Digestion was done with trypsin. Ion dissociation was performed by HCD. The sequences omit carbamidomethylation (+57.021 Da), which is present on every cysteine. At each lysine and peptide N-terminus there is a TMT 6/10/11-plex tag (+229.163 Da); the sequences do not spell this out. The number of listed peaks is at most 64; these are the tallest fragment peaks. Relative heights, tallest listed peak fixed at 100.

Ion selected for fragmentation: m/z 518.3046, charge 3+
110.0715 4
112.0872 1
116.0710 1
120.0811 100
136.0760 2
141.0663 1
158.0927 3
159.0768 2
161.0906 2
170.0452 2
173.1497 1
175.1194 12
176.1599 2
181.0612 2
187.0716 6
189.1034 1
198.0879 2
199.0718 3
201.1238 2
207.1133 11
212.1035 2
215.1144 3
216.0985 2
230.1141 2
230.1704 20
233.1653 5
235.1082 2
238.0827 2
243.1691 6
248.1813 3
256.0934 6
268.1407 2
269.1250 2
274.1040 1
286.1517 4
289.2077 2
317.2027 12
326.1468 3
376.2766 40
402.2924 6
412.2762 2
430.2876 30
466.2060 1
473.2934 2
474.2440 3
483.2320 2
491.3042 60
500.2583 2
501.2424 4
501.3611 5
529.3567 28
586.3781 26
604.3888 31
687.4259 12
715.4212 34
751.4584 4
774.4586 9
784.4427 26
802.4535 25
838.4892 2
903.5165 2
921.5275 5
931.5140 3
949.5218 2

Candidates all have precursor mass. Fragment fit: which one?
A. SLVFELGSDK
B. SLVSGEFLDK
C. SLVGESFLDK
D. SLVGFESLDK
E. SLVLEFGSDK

The answer is C.

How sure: confident, 99%
Fragment annotation:
immonium F: 120.0811
internal-GE-CO: 159.0768
internal-GE: 187.0716
internal-SF-CO: 207.1133
tag ion: 230.1704
internal-SF: 235.1082
internal-GES-H2O: 256.0934
internal-GES: 274.1040
a1: 289.2077
b1: 317.2027
y1: 376.2766
a2: 402.2924
b2-H2O: 412.2762
b2: 430.2876
y2-H2O: 473.2934
y2: 491.3042
a3: 501.3611
b3: 529.3567
b4: 586.3781
y3: 604.3888
a5: 687.4259
b5: 715.4212
y4: 751.4584
a6: 774.4586
b6-H2O: 784.4427
b6: 802.4535
y5: 838.4892
a7: 921.5275
b7-H2O: 931.5140
b7: 949.5218